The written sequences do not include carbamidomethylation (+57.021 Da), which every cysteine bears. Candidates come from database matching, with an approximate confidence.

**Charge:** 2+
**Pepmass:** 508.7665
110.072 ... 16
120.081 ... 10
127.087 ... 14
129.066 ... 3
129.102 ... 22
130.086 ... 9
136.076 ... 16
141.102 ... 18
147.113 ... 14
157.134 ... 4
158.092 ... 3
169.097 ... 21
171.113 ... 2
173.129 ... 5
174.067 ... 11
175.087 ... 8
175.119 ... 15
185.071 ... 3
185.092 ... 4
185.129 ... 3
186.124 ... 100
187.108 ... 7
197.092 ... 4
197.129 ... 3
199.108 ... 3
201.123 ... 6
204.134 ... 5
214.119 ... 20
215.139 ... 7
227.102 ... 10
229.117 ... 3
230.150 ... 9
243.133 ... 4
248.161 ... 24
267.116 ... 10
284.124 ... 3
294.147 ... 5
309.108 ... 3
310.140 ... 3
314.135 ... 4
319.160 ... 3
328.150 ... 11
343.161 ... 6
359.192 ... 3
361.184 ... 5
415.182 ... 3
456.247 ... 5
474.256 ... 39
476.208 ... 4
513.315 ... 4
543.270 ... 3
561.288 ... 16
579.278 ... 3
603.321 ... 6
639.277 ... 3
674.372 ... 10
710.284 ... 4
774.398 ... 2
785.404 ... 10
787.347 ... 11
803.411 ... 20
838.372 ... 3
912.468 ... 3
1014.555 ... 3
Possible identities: {"NVELSPETK": "99%"}
Elemental formula: C43H73N11O17; Theoretical neutral mass: 1015.5186 Da; Mass error: -0.1 ppm; Share of listed intensity explained: 61%; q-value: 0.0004; Order not fixed by the main ion series: N1-V2, P6-E7
Peak annotations: 147.113 y1 +K, 248.161 y2 +T, 474.256 y4 +PE, 561.288 y5 +S, 674.372 y6 +L, 803.411 y7 +E, 214.119 b2 +NV, 343.161 b3 +E, 456.247 b4 +L, 129.102 y1-H2O, 130.086 y1-NH3, 230.150 y2-H2O, 359.192 y3-H2O, 229.117 y4-NH3 2+, 785.404 y7-H2O, 197.092 b2-NH3, 186.124 a2, 173.129 int LS-CO, 185.092 int SP, 199.108 int PE-CO, 201.123 int LS, 215.139 int EL-CO, 227.102 int PE, 243.133 int EL, 310.140 int PET-H2O, 314.135 int SPE, 328.150 int PET, 415.182 int SPET

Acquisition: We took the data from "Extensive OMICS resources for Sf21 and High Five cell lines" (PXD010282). The study covers Spodoptera frugiperda and Trichoplusia ni. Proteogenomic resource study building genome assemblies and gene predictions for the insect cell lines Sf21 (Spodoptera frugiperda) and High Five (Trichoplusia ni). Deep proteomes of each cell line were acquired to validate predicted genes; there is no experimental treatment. Recorded for this sample: strain: Sf21; material: cells; extract: tryptic peptides, high pH reversed-phase prefractionated; method: MaxQuant Andromeda peak list, HCD FTMS. Digestion: trypsin. Fragment peaks have been charge-reduced to 1+ wherever their charge could be determined.